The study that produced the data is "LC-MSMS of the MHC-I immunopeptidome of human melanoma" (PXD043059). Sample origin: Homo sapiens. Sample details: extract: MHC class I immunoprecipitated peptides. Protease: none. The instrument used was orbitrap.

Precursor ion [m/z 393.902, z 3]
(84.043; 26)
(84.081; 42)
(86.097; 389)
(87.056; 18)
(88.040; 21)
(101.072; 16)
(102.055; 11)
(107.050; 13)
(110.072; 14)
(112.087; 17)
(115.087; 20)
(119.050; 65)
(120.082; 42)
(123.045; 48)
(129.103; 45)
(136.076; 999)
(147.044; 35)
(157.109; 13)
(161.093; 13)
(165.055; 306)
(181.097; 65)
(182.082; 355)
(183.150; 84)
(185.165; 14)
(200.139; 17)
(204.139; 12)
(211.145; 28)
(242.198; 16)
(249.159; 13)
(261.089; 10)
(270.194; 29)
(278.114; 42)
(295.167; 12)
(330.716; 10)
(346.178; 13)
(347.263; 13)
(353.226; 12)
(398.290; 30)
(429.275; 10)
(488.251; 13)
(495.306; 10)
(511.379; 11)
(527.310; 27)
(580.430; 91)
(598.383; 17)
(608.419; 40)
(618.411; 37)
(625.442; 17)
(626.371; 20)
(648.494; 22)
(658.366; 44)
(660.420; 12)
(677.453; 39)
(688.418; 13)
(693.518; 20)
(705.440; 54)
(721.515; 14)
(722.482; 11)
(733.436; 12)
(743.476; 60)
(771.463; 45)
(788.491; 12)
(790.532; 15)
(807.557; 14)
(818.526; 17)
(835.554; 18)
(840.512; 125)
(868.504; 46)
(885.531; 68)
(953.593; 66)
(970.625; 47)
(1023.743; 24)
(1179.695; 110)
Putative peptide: RIKPIYNLY
Chance of being right: 0.98
Other possibilities: -
PTMs: none
Elemental formula: C57H90N14O13
Intensity explained: 59%
Bonds covered: 5 of 8
Taxon: Homo sapiens
Neutral mass: 1178.684 Da
Peak assignments: 84.081: immonium K-NH3 | 86.097: immonium L/I | 87.056: immonium N | 112.087: immonium R-NH3 | 136.076: immonium Y | 182.082: y1 | 183.150: internal PI-CO | 211.145: internal PI | 242.198: a2 | 270.194: b2 | 278.114: internal YN | 295.167: y2 | 398.290: b3 | 488.251: internal PIYN | 580.430: a5 | 608.419: b5 | 868.504: b7-NH3 | 885.531: b7 | 1179.695: precursor